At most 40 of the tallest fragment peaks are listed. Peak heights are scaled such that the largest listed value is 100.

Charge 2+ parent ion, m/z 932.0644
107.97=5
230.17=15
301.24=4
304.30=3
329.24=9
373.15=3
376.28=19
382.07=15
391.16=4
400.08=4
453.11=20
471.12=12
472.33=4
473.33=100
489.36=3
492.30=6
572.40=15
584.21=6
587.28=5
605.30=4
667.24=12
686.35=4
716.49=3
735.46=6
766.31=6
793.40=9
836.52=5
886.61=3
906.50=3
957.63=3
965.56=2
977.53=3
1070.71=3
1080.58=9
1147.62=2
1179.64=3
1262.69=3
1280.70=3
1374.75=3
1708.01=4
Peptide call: (+229.16)-VYWDLAGLNLIK(+229.16)
Probability correct: 99%
Modifications: a TMT 6/10/11-plex tag on the N-terminus and a TMT 6/10/11-plex tag on K12 | Chemical formula: C84[13C]8H145N17[15N]2O21 | Monoisotopic mass: 1862.1072 Da | Mass error: +3.8 ppm | Share of listed intensity explained: 27% | Protein: T-cell immunomodulatory protein (Itfg1, Q8R4E1) | Location: 381-392 | Organism: Rattus norvegicus | Order not shown by the fragments: W3-D4, G7-L8, N9-L10
Ion assignments:
376.28 y1
489.36 y2
716.49 y4
886.61 y6
957.63 y7
1070.71 y8
329.24 b1
492.30 b2
793.40 b4
906.50 b5
977.53 b6
1147.62 b8
1374.75 b10
472.33 y2-NH3
301.24 a1
230.17 intact tag

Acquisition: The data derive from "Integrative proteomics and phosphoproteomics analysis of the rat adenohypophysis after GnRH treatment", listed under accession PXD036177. This sample is of Rattus norvegicus origin. Recorded for this sample: material: adenohypophysis; multiplexed conditions: negative control and GnRH (gonadorelin) treated. enzyme=trypsin. Tandem mass spectra were obtained on Q Exactive HF by means of HCD fragmentation.